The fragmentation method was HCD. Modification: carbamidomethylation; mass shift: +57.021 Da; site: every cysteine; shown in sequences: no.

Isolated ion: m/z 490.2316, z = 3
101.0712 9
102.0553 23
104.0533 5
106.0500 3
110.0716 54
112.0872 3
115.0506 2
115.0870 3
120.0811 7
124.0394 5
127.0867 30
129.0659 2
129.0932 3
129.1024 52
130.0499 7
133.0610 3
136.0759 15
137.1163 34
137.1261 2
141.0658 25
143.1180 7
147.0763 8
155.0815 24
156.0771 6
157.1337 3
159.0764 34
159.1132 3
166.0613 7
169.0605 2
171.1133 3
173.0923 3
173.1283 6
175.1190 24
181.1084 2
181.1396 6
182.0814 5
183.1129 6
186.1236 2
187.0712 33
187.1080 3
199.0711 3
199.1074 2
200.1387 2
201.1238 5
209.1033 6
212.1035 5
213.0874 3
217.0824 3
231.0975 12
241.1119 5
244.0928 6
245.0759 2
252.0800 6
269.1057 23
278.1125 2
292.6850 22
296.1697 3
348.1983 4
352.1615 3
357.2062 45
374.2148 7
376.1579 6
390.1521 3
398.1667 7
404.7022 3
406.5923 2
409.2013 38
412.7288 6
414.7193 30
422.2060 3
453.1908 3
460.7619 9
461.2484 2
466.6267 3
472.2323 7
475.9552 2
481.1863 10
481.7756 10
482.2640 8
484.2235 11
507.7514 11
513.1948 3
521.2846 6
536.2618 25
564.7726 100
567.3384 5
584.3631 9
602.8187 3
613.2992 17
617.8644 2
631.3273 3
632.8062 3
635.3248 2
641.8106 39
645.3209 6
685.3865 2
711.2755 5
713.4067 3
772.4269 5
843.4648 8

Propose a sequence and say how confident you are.
GEGPGGADDEGPVRR
ID confidence: 0.99

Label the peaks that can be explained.
101.0712 internal-GA-28
102.0553 E immonium
112.0872 R-17 immonium
115.0506 internal-GG
127.0867 internal-GP-28
129.0659 internal-GA
155.0815 internal-GP
159.0764 a2
169.0605 b2-18
175.1190 y1
187.0712 b2
212.1035 internal-GPG
217.0824 internal-DE-28
244.0928 b3
245.0759 internal-DE
292.6850 y5(2+)
348.1983 y6-18(2+)
357.2062 y6(2+)
398.1667 b5
409.2013 y12(3+)
414.7193 y7(2+)
472.2323 y8(2+)
484.2235 prec-18(3+)
507.7514 y9(2+)
513.1948 internal-PGGADD
536.2618 y10(2+)
564.7726 y11(2+)
567.3384 y5-17
584.3631 y5
613.2992 y12(2+)
632.8062 y13-18(2+)
641.8106 y13(2+)
713.4067 y6